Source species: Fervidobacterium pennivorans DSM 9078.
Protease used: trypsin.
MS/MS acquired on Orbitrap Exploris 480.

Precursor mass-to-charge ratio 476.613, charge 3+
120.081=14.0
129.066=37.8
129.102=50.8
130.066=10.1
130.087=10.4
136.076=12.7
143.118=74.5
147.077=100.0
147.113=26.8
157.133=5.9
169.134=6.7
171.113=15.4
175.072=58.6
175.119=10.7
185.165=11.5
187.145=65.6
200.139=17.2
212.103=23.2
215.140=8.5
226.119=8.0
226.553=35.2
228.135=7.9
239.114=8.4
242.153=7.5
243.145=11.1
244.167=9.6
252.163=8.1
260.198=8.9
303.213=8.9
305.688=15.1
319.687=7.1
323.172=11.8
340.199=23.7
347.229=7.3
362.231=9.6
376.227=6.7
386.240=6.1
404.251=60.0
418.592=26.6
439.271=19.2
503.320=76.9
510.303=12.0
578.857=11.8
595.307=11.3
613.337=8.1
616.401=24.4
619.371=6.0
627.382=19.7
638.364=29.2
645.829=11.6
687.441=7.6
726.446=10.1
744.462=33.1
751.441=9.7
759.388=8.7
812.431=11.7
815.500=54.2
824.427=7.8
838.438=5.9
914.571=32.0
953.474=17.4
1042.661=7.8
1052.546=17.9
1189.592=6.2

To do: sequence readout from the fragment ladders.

The precursor, m/z 476.613 with charge state 3+, has neutral mass 1426.817 Da.

y series from the C-terminal end, starting value H2O + H+ (19.018):
y1 147.113: +128.095 = K
y2 260.198: +113.085 = L/I
y3 347.229: +87.031 = S
y4 404.251: +57.022 = G
y5 503.320: +99.069 = V
y6 616.401: +113.081 = L/I
y7 687.441: +71.040 = A
y8 744.462: +57.021 = G
y9 815.500: +71.038 = A
y10 914.571: +99.071 = V
y11 1042.661: +128.090 = K
Final y -> MH+: 385.16 = an unassigned stretch

b ladder, read from the N-terminal end, beginning with a proton (1.007):
b2 175.072: +174.065 = possibly S + S
b 613.337: +438.265 = an unassigned stretch
b 812.431: +199.094 = a gap that could be A + Q

Across the two ladders, b 175.072 to the complement of y 1042.661: 211.10 = a gap that could be N + P

Partial sequence: [174.065][211.10]KVAGALVGSLK. Read L as L or I.

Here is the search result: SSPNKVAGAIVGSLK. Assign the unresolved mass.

174.065 = SS (calculated 174.064)
211.10 = PN (calculated 211.096)
Total: 1426.814 Da calculated, 1426.817 Da from the precursor.

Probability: 99%
Peaks accounted for: 129.066 -> int(AG), 129.102 -> y1-H2O, 130.087 -> y1-NH3, 143.118 -> int(VA-CO), 147.077 -> a2, 147.113 -> y1, 171.113 -> int(VA), 175.072 -> b2, 212.103 -> int(PN), 228.135 -> int(VAG), 242.153 -> int(GAI), 243.145 -> int(NK), 252.163 -> y5^2, 260.198 -> y2, 340.199 -> int(PNK), 347.229 -> y3, 386.240 -> y4-H2O, 404.251 -> y4, 418.592 -> y13^3, 439.271 -> int(PNKV), 503.320 -> y5, 510.303 -> int(PNKVA), 578.857 -> y12^2, 613.337 -> b6, 616.401 -> y6, 627.382 -> y13^2, 687.441 -> y7, 726.446 -> y8-H2O, 744.462 -> y8, 812.431 -> b9, 815.500 -> y9, 914.571 -> y10, 1042.661 -> y11